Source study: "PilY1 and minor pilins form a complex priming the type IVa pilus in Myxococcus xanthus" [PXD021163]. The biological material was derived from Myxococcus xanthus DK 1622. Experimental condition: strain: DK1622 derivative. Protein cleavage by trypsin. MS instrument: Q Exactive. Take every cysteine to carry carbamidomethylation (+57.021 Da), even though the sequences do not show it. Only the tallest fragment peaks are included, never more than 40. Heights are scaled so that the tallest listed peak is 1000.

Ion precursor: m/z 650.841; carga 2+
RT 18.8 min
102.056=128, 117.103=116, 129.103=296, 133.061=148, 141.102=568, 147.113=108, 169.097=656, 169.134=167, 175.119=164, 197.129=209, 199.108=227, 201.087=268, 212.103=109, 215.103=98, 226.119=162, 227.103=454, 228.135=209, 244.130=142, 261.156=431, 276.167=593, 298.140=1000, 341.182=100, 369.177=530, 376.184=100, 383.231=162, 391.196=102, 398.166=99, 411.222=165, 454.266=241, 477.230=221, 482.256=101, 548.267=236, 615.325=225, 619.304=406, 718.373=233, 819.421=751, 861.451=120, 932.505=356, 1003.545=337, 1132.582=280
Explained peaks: 147.113 is y_1 +K; 261.156 is y_2 +N; 376.184 is y_3 +D; 477.230 is y_4 +T; 548.267 is y_5 +A; 619.304 is y_6 +A; 718.373 is y_7 +V; 819.421 is y_8 +T; 932.505 is y_9 +I; 1003.545 is y_10 +A; 1132.582 is y_11 +E; 615.325 is y_12 2+ +P; 169.097 is b_2 +AP; 298.140 is b_3 +E; 369.177 is b_4 +A; 482.256 is b_5 +I; 129.103 is y_1-H2O; 244.130 is y_2-NH3; 141.102 is a_2; 341.182 is a_4; 454.266 is a_5; 199.108 is int. PE-CO; 201.087 is int. EA; 227.103 is int. PE; 411.222 is int. PEAI; 102.056 is immonium E
Peptide call: APEAITVAATDNK (confidence 0.99)
Elemental formula: C55H93N15O21 | Bond coverage: 12 of 12 | Protein: Aqualysin I (MXAN_1501, Q1DC70) | Precursor neutral mass: 1299.667 Da